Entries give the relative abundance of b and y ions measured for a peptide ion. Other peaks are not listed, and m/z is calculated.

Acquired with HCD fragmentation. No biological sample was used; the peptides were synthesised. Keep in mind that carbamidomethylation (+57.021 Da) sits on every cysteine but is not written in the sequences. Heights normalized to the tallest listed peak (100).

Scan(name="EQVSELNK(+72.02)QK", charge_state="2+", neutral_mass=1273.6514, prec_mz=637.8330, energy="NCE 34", x=[147.113, 258.108, 275.171, 357.177, 475.287, 589.330, 686.336, 702.414, 831.457, 918.489, 1017.557], ab=[53, 59, 12, 10, 22, 28, 14, 38, 30, 100, 59], annotation=["y1", "b2", "y2", "b3", "y3", "y4", "b6", "y5", "y6", "y7", "y8"])

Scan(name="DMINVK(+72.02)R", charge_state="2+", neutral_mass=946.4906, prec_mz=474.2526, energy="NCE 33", x=[175.119, 247.075, 351.219, 360.159, 375.235, 474.202, 474.303, 573.270, 588.346, 701.430, 832.471], ab=[23, 31, 1, 3, 16, 1, 42, 1, 100, 70, 1], annotation=["y1", "b2", "y5^2+", "b3", "y2", "b4", "y3", "b5", "y4", "y5", "y6"])

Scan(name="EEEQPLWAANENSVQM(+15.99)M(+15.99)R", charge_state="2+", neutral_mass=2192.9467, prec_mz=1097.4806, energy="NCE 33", x=[175.119, 259.092, 597.248, 839.887, 897.392, 1026.434, 1054.484, 1211.514, 1282.551], ab=[55, 64, 37, 42, 59, 38, 58, 54, 100], annotation=["y1", "b2", "y4", "y14^2+", "y7", "y8", "b9", "y10", "y11"])

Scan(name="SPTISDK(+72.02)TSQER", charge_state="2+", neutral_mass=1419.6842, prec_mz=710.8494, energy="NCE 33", x=[175.119, 185.092, 286.140, 304.162, 399.224, 432.220, 519.252, 620.300, 667.333, 820.416, 935.443, 1022.475, 1135.559, 1236.607], ab=[28, 16, 23, 5, 4, 3, 7, 18, 9, 20, 21, 100, 27, 24], annotation=["y1", "b2", "b3", "y2", "b4", "y3", "y4", "y5", "y11^2+", "y6", "y7", "y8", "y9", "y10"])

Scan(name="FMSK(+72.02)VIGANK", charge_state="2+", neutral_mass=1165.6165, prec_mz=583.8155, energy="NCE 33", x=[147.113, 261.156, 279.116, 332.193, 366.148, 389.214, 401.245, 444.761, 502.298, 510.281, 566.264, 601.367, 665.333, 801.483, 888.515, 906.475, 1019.555], ab=[11, 19, 19, 9, 5, 65, 4, 5, 57, 1, 4, 46, 2, 16, 100, 1, 14], annotation=["y1", "y2", "b2", "y3", "b3", "y4", "y7^2+", "y8^2+", "y5", "y9^2+", "b4", "y6", "b5", "y7", "y8", "b8", "y9"])

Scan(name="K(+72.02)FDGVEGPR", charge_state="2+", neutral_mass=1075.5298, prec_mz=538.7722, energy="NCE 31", x=[175.119, 272.172, 329.193, 348.192, 458.236, 463.219, 520.240, 557.304, 614.326, 619.309, 729.353, 876.421], ab=[41, 6, 10, 7, 9, 7, 5, 10, 30, 1, 100, 59], annotation=["y1", "y2", "y3", "b2", "y4", "b3", "b4", "y5", "y6", "b5", "y7", "y8"])

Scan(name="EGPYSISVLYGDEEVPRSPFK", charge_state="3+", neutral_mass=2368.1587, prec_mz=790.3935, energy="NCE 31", x=[147.113, 187.071, 284.124, 294.181, 366.214, 391.234, 415.748, 447.187, 478.266, 480.269, 534.219, 544.790, 602.304, 630.815, 634.367, 647.304, 712.346, 731.420, 734.336, 768.888, 818.422, 830.488, 833.404, 861.938, 918.481, 946.488, 959.531, 961.997, 1038.500, 1043.528, 1088.573, 1092.055, 1109.551, 1120.565, 1203.600, 1260.622, 1281.600, 1423.685, 1536.769, 1722.870], ab=[29, 12, 11, 2, 11, 10, 3, 4, 9, 8, 2, 6, 6, 30, 11, 3, 40, 100, 1, 55, 22, 17, 2, 52, 18, 1, 15, 36, 3, 12, 20, 3, 3, 5, 15, 44, 1, 20, 10, 1], annotation=["y1", "b2", "b3", "y2", "y6^2+", "y3", "y7^2+", "b4", "y4", "y8^2+", "b5", "y9^2+", "y10^2+", "y11^2+", "y5", "b6", "y12^2+", "y6", "b7", "y13^2+", "y14^2+", "y7", "b8", "y15^2+", "y16^2+", "b9", "y8", "y17^2+", "b19^2+", "y18^2+", "y9", "y19^2+", "b10", "y20^2+", "y10", "y11", "b12", "y12", "y13", "y15"])

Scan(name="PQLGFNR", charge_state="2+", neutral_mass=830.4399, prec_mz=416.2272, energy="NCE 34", x=[175.119, 226.119, 289.162, 339.203, 436.230, 493.252, 606.336, 657.336, 734.394], ab=[57, 49, 7, 2, 5, 63, 100, 1, 59], annotation=["y1", "b2", "y2", "b3", "y3", "y4", "y5", "b6", "y6"])

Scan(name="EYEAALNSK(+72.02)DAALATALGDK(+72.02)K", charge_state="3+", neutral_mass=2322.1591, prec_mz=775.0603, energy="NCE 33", x=[147.113, 293.113, 347.229, 422.156, 462.256, 493.193, 519.277, 564.230, 597.270, 623.338, 632.361, 632.788, 668.307, 677.314, 703.398, 724.849, 760.367, 791.357, 804.446, 875.483, 878.389, 988.567, 1059.604, 1078.505, 1130.642, 1193.532, 1245.668, 1335.606, 1646.859], ab=[17, 25, 94, 13, 19, 11, 100, 27, 6, 12, 80, 8, 6, 24, 54, 2, 2, 8, 88, 95, 5, 41, 22, 2, 9, 10, 17, 14, 2], annotation=["y1", "b2", "y2", "b3", "y3", "b4", "y4", "b5", "b10^2+", "y12^2+", "y5", "b11^2+", "b12^2+", "b6", "y6", "b13^2+", "b14^2+", "b7", "y7", "y8", "b8", "y9", "y10", "b9", "y11", "b10", "y12", "b12", "y15"])

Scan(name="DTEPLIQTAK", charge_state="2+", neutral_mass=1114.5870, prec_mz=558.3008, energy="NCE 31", x=[147.113, 217.082, 218.150, 280.674, 319.198, 337.216, 346.124, 385.742, 443.177, 447.256, 500.787, 556.261, 560.340, 669.345, 673.424, 770.477, 898.452, 899.520], ab=[9, 23, 4, 1, 10, 2, 3, 40, 2, 21, 1, 1, 26, 1, 12, 100, 1, 10], annotation=["y1", "b2", "y2", "y5^2+", "y3", "y6^2+", "b3", "y7^2+", "b4", "y4", "y9^2+", "b5", "y5", "b6", "y6", "y7", "b8", "y8"])